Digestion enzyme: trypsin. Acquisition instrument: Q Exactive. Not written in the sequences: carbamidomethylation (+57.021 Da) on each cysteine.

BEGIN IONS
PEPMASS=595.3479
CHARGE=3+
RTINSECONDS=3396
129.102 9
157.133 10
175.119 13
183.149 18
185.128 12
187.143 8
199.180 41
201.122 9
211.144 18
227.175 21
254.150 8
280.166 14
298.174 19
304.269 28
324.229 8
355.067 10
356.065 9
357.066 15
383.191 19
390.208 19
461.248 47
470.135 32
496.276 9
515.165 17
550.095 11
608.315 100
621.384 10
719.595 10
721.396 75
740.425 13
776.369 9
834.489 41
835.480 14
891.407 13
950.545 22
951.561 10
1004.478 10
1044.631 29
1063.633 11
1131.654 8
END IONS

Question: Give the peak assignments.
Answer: [(175.119, "y1+"), (390.208, "y3+"), (461.248, "y4+"), (608.315, "y5+"), (721.396, "y6+"), (834.489, "y7+"), (1044.631, "y9+"), (1131.654, "y10+"), (227.175, "b2+"), (740.425, "b7+"), (950.545, "b9+"), (1063.633, "b10+"), (199.180, "a2+"), (183.149, "internal PL-CO"), (201.122, "internal LS"), (211.144, "internal PL"), (280.166, "internal SPL-H2O"), (298.174, "internal SPL"), (324.229, "internal PII")]

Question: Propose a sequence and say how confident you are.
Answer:
  ILESPLSPIIIFATNR (0.99)

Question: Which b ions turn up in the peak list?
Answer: b2, b7, b9 and b10.

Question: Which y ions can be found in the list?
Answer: y1, y3, y4, y5, y6, y7, y9 and y10.

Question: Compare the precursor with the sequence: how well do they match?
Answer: With a calculated m/z of 595.3487, the error comes to -1.4 ppm.